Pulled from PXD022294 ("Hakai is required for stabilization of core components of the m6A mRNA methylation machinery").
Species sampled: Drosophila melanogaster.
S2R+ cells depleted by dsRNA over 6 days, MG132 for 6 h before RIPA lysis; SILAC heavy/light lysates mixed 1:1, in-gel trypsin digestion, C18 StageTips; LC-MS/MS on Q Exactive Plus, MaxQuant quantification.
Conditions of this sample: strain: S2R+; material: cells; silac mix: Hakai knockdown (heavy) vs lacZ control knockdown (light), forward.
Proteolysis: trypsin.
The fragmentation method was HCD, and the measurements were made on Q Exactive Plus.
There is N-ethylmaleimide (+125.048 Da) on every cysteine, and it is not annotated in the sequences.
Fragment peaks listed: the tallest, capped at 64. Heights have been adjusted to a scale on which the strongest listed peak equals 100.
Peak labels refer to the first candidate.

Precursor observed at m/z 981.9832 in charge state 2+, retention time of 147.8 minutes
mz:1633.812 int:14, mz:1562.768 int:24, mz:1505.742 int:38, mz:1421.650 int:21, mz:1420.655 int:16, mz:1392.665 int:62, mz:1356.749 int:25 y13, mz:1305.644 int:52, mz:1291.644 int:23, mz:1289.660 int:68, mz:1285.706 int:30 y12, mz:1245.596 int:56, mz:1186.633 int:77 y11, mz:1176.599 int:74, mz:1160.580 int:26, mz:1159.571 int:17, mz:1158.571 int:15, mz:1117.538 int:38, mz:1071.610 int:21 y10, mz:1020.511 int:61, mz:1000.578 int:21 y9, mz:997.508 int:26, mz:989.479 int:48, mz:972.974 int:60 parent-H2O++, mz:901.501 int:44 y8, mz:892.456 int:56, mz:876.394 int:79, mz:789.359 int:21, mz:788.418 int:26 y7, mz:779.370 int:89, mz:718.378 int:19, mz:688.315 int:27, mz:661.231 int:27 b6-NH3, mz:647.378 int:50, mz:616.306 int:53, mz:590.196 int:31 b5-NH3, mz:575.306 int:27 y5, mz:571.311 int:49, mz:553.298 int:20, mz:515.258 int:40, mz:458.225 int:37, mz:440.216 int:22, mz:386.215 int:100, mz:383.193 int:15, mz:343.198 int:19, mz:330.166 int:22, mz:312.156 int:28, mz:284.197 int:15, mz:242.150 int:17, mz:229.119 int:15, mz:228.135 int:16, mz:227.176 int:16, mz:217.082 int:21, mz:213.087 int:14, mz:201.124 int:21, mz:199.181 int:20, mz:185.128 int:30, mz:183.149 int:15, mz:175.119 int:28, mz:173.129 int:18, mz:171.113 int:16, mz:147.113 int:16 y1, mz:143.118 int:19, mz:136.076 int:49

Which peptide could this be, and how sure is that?
QMAEM(+15.99)AVDAVLNVADIEK [95%]

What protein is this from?
T-complex protein 1 subunit epsilon (CCT5, Q7KKI0), residues 185 to 202; the same sequence is also encoded elsewhere (other genes: 1).

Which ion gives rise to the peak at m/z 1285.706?
Peak at m/z 1285.706, assigned y12: the last 12 residues (VDAVLNVADIEK), charge 1+.

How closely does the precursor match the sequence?
theoretical_mz=981.9792; error=+4.1 ppm.